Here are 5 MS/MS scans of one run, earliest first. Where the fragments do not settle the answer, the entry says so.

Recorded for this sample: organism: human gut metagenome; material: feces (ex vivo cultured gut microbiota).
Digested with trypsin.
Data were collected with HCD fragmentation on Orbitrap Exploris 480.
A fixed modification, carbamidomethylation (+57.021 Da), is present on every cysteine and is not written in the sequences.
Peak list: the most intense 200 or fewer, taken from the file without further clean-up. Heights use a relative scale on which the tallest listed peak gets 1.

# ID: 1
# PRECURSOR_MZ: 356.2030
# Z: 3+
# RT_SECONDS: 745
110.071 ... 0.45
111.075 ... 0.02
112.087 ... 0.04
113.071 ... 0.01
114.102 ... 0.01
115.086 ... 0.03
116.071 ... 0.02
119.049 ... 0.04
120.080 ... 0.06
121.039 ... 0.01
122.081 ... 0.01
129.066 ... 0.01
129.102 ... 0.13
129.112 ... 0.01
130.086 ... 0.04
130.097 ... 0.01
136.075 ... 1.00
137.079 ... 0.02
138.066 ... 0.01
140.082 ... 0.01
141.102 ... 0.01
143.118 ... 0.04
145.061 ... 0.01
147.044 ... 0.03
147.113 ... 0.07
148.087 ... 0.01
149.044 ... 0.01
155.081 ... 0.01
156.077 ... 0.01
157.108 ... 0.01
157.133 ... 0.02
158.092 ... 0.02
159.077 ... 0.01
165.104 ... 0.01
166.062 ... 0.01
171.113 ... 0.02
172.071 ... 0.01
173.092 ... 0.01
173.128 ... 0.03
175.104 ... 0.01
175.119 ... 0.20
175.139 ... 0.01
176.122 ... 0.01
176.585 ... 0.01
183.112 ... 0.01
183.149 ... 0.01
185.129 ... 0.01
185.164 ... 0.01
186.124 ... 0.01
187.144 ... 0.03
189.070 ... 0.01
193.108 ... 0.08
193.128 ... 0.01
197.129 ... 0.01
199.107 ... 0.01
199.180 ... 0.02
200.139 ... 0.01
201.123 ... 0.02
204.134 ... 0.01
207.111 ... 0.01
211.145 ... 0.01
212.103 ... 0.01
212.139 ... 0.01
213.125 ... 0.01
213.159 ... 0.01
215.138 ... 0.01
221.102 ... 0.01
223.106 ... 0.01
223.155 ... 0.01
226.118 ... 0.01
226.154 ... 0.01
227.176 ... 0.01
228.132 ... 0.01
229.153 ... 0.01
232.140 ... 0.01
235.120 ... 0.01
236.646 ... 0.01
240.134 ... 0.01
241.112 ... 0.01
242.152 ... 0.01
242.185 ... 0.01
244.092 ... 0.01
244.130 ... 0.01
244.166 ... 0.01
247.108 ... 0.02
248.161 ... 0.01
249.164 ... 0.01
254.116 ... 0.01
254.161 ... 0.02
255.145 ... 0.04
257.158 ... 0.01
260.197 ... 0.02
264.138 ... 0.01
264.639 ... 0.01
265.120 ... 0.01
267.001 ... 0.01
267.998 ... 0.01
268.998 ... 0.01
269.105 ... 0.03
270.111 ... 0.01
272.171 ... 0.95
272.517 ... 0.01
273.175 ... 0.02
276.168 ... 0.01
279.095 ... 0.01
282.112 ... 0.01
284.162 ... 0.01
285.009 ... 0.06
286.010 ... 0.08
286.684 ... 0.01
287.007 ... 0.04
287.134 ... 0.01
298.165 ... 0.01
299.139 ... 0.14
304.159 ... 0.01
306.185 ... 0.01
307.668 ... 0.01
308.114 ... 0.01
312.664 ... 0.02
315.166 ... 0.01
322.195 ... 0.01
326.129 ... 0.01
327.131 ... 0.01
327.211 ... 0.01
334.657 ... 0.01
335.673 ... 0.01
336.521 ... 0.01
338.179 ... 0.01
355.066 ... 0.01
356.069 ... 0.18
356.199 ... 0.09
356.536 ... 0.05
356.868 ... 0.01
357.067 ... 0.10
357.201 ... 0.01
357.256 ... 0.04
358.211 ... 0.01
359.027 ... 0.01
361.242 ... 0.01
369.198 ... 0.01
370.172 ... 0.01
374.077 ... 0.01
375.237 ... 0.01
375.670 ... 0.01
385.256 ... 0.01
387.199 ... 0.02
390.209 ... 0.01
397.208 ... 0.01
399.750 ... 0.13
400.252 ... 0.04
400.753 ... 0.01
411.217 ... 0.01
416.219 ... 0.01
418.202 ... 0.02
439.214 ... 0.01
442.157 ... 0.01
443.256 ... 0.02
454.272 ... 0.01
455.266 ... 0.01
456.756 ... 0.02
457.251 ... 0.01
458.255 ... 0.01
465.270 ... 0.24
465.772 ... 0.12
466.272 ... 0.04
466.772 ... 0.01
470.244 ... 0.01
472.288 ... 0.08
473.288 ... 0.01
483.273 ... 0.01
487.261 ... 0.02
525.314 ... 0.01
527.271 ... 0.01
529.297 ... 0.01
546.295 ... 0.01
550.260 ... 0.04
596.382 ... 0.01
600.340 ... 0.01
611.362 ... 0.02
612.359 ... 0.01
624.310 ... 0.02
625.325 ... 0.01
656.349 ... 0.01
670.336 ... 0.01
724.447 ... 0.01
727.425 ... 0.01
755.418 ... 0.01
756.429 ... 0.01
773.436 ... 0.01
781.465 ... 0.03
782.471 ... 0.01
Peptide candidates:
1) HMGVR(me)PTVR (prob. 75%)
Annotation: imm. H 110.071, imm. H isotope 111.075, imm. R-NH3 112.087, imm. R 129.112, y1-H2O 157.108, y1-NH3 158.092, y1 175.119, y1 isotope 176.122, y4-NH3++ 228.132, y4++ 236.646, a2 241.112, y2-NH3 257.158, b2 269.105, b2 isotope 270.111, b3-H2O 308.114, b3 326.129, int(GVR(me)) 327.211, y3-NH3 358.211, y3 375.237, b7++ 397.208, y7++ 399.750, y7++ isotope 400.252, y7++ 2nd isotope 400.753, y4-H2O 454.272, y4-NH3 455.266, y8-NH3++ 456.756, int(MGVR(me)) 458.255, y8++ 465.270, y8++ isotope 465.772, y8++ 2nd isotope 466.272, y8++ 3rd isotope 466.772, y4 472.288, y4 isotope 473.288, y6-NH3 724.447, y7-NH3 781.465, y7-NH3 isotope 782.471

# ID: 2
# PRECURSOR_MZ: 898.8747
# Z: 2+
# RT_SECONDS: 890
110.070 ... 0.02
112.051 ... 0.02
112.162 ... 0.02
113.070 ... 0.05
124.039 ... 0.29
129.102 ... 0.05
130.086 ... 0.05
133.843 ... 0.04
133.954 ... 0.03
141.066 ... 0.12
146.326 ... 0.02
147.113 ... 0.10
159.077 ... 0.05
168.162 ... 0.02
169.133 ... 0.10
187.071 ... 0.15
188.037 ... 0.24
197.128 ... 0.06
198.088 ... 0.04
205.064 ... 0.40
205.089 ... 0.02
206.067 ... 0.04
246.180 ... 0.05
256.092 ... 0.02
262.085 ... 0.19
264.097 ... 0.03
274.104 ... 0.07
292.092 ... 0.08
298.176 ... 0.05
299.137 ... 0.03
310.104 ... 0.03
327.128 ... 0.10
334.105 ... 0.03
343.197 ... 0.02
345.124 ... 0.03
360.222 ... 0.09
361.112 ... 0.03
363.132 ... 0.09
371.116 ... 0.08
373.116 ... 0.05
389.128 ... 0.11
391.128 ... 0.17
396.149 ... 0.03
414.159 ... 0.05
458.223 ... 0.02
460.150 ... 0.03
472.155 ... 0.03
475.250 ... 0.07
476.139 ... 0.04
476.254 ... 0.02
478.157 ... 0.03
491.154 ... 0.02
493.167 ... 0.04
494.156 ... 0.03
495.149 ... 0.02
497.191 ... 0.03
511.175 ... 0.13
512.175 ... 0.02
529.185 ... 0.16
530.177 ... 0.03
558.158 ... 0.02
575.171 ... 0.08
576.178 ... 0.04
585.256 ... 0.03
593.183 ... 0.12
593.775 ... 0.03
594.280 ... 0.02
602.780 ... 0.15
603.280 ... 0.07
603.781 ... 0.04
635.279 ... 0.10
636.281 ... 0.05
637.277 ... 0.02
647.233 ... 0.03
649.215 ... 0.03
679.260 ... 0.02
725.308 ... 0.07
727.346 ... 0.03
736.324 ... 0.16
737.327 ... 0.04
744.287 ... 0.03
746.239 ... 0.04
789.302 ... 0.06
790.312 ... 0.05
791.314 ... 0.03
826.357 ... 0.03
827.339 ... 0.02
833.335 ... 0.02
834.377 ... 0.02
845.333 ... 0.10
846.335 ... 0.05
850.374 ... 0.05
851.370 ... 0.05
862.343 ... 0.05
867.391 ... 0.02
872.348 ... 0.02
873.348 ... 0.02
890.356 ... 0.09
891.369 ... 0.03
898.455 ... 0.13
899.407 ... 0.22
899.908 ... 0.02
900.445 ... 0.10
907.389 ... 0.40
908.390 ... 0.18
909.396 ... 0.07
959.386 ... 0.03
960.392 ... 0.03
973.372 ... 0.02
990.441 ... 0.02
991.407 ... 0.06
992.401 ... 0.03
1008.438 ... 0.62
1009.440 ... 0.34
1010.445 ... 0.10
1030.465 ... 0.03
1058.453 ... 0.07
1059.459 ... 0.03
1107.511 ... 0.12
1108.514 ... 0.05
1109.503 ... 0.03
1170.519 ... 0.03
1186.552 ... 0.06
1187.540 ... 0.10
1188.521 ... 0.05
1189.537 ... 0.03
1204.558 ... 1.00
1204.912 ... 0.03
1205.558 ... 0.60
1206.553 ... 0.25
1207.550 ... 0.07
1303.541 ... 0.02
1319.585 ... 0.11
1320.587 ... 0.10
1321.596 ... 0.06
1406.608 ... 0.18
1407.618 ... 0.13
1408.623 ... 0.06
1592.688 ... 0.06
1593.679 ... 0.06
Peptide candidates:
1) GM(ox)GESN(deam)PVTGNTCDNVK (prob. 99%)
Chemical formula: C69H113N21O31S2
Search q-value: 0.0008
Annotation: y1-H2O 129.102, y1-NH3 130.086, b2-CH4SO 141.066, y1 147.113, int(TG) 159.077, int(PV-CO) 169.133, int(GE) 187.071, int(PV) 197.128, b3-CH4SO 198.088, b2 205.064, b2 isotope 206.067, y2 246.180, int(GES-H2O) 256.092, b3 262.085, int(GES) 274.104, int(PVT) 298.176, b4-CH4SO 327.128, int(M(ox)GE) 334.105, y3-NH3 343.197, y3 360.222, a4 363.132, b4-H2O 373.116, int(GESN(deam)) 389.128, b4 391.128, b5-CH4SO 414.159, y4-NH3 458.223, b5-H2O 460.150, y4 475.250, y4 isotope 476.254, b5 478.157, int(NTCD) 491.154, b6-CH4SO 529.185, b6-H2O 575.171, b6-H2O isotope 576.178, b6 593.183, y11-H2O++ 593.775, y11-H2O++ isotope 594.280, y11++ 602.780, y11++ isotope 603.280, y11++ 2nd isotope 603.781, y5 635.279, y5 isotope 636.281, b8-CH4SO 725.308, y6 736.324, y6 isotope 737.327, b8 789.302, b8 isotope 790.312, b8 2nd isotope 791.314, b9-CH4SO 826.357, y7-NH3 833.335, y7 850.374, y7 isotope 851.370, b9-H2O 872.348, b9-H2O isotope 873.348, b9 890.356, y8 907.389, y8 isotope 908.390, y8 2nd isotope 909.396, y9-H2O 990.441, y9-NH3 991.407, y9 1008.438, y9 isotope 1009.440, y9 2nd isotope 1010.445, y10 1107.511, y10 isotope 1108.514, y11-H2O 1186.552, y11-NH3 1187.540, y11 1204.558, y11 isotope 1205.558, y11 2nd isotope 1206.553, y11 3rd isotope 1207.550, y12 1319.585, y12 isotope 1320.587, y12 2nd isotope 1321.596, y13 1406.608, y13 isotope 1407.618, y13 2nd isotope 1408.623, y15 1592.688, y15 isotope 1593.679

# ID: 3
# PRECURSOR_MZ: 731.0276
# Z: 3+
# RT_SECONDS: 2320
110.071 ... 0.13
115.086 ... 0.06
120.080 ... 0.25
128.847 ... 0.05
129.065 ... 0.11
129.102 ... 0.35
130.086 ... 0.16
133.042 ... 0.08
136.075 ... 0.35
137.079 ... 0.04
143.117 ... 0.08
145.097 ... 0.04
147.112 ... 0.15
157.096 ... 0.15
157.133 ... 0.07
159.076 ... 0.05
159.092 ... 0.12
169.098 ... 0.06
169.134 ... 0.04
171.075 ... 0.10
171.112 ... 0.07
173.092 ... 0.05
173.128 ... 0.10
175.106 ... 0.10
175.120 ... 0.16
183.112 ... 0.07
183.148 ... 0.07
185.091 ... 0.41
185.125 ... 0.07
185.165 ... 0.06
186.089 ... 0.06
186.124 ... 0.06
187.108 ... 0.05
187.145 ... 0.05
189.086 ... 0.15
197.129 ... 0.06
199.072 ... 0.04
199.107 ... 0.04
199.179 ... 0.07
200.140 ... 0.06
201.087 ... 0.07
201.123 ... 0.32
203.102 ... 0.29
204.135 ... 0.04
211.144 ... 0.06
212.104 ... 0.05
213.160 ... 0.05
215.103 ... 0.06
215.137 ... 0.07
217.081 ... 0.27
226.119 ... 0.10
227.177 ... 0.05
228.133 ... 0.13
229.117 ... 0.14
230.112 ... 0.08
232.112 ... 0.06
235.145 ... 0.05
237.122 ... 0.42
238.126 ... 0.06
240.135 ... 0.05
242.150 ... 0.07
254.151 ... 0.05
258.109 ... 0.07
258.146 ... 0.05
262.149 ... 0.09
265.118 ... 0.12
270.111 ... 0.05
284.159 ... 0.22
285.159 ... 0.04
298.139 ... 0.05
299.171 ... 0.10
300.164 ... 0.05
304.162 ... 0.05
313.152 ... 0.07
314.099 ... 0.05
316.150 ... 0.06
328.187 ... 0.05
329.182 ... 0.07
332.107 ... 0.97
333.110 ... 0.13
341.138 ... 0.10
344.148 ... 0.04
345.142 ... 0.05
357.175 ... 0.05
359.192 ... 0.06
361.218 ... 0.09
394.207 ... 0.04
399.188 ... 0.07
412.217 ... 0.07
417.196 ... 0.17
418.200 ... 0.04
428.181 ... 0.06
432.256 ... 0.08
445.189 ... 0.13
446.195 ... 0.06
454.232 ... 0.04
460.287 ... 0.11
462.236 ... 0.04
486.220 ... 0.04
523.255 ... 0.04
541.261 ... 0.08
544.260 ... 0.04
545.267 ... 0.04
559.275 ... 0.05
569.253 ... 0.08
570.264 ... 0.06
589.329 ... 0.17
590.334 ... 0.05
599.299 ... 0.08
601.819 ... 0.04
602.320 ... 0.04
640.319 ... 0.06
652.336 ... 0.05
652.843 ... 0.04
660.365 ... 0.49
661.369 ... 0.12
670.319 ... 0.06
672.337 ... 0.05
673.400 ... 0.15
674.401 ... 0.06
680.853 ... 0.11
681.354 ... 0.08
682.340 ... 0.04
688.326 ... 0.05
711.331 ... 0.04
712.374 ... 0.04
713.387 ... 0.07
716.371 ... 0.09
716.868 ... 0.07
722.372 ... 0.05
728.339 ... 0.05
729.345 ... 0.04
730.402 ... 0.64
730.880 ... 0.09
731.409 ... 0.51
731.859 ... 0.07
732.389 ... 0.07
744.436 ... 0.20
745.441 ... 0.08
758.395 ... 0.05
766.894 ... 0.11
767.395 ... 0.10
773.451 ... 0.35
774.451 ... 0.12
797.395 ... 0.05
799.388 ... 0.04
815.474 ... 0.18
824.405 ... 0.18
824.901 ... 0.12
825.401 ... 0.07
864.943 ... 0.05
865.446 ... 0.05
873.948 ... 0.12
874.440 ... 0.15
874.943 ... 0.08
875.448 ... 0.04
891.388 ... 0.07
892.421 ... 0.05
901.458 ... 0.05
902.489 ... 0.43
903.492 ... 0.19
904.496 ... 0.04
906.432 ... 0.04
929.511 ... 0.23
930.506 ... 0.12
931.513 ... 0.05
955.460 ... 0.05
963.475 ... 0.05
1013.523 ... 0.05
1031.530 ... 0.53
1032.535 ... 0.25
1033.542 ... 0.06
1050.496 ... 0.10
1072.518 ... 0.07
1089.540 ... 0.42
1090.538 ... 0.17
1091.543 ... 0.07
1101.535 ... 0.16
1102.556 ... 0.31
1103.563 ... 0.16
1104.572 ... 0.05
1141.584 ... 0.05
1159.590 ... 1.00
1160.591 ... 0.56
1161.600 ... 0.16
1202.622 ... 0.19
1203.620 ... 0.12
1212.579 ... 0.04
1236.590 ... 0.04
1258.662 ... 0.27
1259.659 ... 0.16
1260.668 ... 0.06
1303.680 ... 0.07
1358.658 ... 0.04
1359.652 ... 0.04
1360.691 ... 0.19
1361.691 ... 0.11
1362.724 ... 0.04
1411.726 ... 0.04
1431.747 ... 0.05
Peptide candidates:
1) TDDIVDTAGTLCNAAGALKER (prob. 99%)
Chemical formula: C89H151N27O35S
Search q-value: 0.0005
Annotation: imm. C(cam) 133.042, y1 175.120, a2 189.086, b2-H2O 199.072, int(TAG-H2O) 212.104, b2 217.081, int(TAG) 230.112, int(GAL) 242.150, int(VDT-H2O) 298.139, y2 304.162, b3-H2O 314.099, int(VDT) 316.150, int(DIV) 328.187, b3 332.107, b3 isotope 333.110, int(DTAG) 345.142, a4 417.196, a4 isotope 418.200, y3 432.256, b4 445.189, b4 isotope 446.195, b5 544.260, y10++ 545.267, y11++ 601.819, y11++ isotope 602.320, y12++ 652.336, y12++ isotope 652.843, y13-NH3++ 672.337, y6 673.400, y6 isotope 674.401, y13++ 680.853, y13++ isotope 681.354, y14++ 716.371, y14++ isotope 716.868, y7 744.436, y7 isotope 745.441, y15-NH3++ 758.395, y15++ 766.894, y15++ isotope 767.395, y8 815.474, y16++ 824.405, y16++ isotope 824.901, y16++ 2nd isotope 825.401, y17-H2O++ 864.943, y17-H2O++ isotope 865.446, y17++ 873.948, y9 929.511, y10-NH3 1072.518, y10 1089.540, y10 isotope 1090.538, y10 2nd isotope 1091.543, y11 1202.622, y11 isotope 1203.620, y12 1303.680, y13 1360.691, y13 isotope 1361.691, y14 1431.747

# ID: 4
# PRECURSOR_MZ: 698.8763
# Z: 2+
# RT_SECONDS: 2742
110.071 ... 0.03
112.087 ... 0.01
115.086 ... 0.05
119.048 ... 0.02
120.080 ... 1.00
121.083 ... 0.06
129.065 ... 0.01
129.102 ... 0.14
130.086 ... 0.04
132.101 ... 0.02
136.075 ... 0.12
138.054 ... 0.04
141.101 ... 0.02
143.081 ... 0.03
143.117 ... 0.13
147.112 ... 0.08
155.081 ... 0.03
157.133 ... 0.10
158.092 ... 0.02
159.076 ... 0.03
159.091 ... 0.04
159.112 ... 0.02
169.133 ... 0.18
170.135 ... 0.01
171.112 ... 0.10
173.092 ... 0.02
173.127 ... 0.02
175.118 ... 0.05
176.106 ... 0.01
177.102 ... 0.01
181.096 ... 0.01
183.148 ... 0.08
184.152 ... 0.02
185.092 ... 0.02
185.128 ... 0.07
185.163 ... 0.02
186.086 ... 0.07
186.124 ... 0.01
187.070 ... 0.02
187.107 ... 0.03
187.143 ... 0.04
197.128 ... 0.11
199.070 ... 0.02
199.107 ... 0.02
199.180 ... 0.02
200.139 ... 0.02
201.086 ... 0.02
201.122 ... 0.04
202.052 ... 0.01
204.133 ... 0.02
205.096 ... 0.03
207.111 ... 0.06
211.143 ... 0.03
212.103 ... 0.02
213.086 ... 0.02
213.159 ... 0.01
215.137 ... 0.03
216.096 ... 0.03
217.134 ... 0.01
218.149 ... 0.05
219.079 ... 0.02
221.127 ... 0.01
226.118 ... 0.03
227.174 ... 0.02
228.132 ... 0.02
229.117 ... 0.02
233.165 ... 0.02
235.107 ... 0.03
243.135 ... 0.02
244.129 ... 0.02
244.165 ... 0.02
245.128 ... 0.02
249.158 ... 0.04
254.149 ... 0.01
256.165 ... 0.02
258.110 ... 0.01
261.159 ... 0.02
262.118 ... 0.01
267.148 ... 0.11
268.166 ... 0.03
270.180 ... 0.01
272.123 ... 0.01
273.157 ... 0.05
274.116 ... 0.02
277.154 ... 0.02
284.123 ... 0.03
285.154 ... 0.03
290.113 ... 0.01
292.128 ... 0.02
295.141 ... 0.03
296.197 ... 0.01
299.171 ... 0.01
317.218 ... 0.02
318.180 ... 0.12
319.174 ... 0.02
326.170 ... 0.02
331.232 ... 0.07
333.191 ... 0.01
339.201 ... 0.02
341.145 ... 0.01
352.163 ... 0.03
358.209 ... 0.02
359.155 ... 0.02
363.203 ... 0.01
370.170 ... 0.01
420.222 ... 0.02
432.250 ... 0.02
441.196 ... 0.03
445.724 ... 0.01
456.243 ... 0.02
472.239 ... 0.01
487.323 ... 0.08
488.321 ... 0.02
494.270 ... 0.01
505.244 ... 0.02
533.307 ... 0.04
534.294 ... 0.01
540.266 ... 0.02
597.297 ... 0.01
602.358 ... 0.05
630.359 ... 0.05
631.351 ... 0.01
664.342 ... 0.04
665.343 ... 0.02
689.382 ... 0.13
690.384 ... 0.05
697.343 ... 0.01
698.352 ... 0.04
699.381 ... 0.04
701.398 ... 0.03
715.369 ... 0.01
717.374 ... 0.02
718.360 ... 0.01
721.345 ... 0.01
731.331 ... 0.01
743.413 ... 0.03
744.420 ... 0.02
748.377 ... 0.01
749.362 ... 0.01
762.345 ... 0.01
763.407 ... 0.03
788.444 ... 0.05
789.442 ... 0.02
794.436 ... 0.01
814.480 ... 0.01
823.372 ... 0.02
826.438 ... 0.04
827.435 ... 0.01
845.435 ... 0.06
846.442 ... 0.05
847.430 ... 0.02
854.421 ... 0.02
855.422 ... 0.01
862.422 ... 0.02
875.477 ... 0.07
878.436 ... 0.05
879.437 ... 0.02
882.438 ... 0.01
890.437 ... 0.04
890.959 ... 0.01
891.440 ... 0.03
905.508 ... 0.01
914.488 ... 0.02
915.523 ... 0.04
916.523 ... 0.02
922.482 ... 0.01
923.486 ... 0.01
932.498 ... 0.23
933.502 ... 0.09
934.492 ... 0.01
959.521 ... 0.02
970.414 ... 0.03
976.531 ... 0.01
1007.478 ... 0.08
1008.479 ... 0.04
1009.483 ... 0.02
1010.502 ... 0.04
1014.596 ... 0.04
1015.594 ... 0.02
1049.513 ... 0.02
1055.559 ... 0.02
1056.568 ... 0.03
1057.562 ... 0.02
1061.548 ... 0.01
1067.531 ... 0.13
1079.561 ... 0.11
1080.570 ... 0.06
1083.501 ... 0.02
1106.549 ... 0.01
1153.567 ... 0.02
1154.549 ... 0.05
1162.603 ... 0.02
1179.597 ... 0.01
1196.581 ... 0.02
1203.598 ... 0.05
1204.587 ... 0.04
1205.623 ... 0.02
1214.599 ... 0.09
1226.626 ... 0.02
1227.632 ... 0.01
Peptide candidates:
1) GLFFGSVSN(deam)GVLAK (prob. 99%)
Chemical formula: C65H101N15O19
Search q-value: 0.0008
Annotation: imm. F 120.080, imm. F isotope 121.083, y1-H2O 129.102, y1-NH3 130.086, a2 143.117, y1 147.112, int(LA-CO) 157.133, int(SV-CO) 159.112, b2 171.112, int(FG-CO) 177.102, int(LA) 185.128, int(VL-CO) 185.163, int(SV) 187.107, y2-H2O 200.139, y2-NH3 201.122, int(FG) 205.096, int(VL) 213.159, y2 218.149, int(GSV-H2O) 226.118, int(LF-CO) 233.165, int(GSV) 244.129, int(LF) 261.159, int(FF-CO) 267.148, int(GVL) 270.180, int(N(deam)GV) 272.123, int(FGS-H2O) 274.116, int(FGS) 292.128, int(FF) 295.141, b3 318.180, y3 331.232, int(FFG) 352.163, int(VSN(deam)G) 359.155, y5 487.323, y7 689.382, y7 isotope 690.384, y8 788.444, y8 isotope 789.442, y9 875.477, y10-H2O 914.488, y10 932.498, y10 isotope 933.502, y11-H2O 1061.548, y11 1079.561, y11 isotope 1080.570, b12 1179.597, y12 1226.626, y12 isotope 1227.632

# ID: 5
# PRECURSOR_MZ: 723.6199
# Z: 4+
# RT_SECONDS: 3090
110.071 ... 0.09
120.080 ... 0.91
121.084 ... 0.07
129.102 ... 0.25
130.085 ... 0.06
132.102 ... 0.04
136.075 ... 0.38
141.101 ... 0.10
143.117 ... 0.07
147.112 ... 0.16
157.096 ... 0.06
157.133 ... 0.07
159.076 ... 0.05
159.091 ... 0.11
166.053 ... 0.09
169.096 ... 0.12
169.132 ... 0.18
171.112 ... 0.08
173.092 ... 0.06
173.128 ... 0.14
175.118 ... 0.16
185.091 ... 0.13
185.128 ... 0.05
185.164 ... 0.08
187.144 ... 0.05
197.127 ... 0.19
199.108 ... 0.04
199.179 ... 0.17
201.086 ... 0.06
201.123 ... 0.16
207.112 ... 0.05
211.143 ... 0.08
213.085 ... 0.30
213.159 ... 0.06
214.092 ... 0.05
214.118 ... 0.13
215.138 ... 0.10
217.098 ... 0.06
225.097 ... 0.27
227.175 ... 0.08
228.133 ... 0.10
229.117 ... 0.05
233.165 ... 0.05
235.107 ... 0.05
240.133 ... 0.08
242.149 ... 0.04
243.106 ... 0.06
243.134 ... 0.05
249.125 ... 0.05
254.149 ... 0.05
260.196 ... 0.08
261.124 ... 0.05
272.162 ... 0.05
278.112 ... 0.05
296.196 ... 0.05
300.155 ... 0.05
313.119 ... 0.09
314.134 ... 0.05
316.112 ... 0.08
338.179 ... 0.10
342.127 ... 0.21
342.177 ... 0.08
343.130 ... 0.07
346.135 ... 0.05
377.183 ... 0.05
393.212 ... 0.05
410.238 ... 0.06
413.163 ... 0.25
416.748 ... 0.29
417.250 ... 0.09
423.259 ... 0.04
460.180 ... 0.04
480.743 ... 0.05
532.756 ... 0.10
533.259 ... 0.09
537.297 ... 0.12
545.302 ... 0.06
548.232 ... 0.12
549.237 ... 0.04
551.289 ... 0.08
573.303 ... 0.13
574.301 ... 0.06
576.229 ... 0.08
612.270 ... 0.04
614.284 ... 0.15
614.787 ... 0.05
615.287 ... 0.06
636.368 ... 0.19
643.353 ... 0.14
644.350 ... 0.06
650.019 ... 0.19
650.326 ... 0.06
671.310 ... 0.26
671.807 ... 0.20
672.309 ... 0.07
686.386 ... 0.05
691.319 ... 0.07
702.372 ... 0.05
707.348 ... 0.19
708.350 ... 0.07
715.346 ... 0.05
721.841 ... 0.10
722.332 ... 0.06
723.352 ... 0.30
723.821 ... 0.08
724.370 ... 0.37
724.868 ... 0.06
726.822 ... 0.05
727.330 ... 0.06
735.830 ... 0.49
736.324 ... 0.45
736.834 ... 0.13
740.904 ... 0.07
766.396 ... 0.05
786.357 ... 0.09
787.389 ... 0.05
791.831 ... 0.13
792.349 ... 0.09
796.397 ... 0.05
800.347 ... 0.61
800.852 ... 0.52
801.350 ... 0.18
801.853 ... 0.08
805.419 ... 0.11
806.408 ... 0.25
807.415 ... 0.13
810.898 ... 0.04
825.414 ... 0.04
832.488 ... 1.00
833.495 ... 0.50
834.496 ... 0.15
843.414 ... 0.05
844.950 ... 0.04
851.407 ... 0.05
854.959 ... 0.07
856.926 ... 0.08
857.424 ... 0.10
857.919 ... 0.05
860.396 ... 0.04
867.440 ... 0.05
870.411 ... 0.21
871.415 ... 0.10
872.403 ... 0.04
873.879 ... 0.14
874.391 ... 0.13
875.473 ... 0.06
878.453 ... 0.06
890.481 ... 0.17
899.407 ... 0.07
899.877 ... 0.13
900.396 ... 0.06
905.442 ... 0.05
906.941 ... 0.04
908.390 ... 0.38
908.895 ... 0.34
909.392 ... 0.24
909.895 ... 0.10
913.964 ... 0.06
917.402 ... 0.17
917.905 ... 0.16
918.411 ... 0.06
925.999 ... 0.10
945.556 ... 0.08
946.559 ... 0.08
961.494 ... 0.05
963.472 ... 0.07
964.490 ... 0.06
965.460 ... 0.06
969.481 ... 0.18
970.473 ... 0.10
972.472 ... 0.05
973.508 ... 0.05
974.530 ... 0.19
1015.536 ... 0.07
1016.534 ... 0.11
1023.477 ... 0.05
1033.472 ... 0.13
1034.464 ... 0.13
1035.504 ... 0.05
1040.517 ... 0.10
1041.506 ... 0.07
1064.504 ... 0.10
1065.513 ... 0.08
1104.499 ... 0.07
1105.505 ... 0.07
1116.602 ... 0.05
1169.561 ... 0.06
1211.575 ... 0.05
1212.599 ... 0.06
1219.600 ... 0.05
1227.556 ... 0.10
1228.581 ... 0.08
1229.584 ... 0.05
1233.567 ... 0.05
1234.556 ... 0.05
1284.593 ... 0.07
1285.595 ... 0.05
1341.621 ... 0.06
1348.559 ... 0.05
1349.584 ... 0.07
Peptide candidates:
1) SHLGRPTEGEYNEEFSLLPVVNYLK (prob. 99%)
Chemical formula: C131H199N33O41
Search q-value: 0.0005
Annotation: imm. H 110.071, imm. F 120.080, imm. F isotope 121.084, y1-H2O 129.102, y1-NH3 130.085, imm. Y 136.075, int(LG-CO) 143.117, y1 147.112, int(PV-CO) 169.132, int(LG) 171.112, int(SL-CO) 173.128, int(PV) 197.127, int(PT) 199.108, int(LL-CO) 199.179, int(SL) 201.123, int(FS-CO) 207.112, int(LP) 211.143, int(VN) 214.118, int(FS-H2O) 217.098, b2 225.097, int(LL) 227.175, int(FS) 235.107, y2 260.196, int(YN) 278.112, int(PVV) 296.196, int(EGE) 316.112, b3 338.179, int(VNY) 377.183, int(PVVN) 410.238, y7++ 416.748, y7++ isotope 417.250, y3 423.259, b10++ 532.756, b10++ isotope 533.259, y4 537.297, int(PVVNY) 573.303, int(PVVNY) isotope 574.301, b11++ 614.284, b11++ isotope 614.787, b11++ 2nd isotope 615.287, y5 636.368, b12++ 671.310, b12++ isotope 671.807, b12++ 2nd isotope 672.309, int(PVVNYL) 686.386, b13-H2O++ 726.822, b13-H2O++ isotope 727.330, b13++ 735.830, b14-NH3++ 791.831, b14++ 800.347, b14++ isotope 800.852, b14++ 2nd isotope 801.350, b14++ 3rd isotope 801.853, y7 832.488, y7 isotope 833.495, y7 2nd isotope 834.496, b15++ 873.879, b8 878.453, b16-H2O++ 908.390, b16-H2O++ isotope 908.895, b16-H2O++ 2nd isotope 909.392, b16-H2O++ 3rd isotope 909.895, b16++ 917.402, b16++ isotope 917.905, b16++ 2nd isotope 918.411, parent+++ 964.490, y16-NH3++ 970.473, b10 1064.504, b10 isotope 1065.513, b21-NH3++ 1169.561, b11 1227.556, b12 1341.621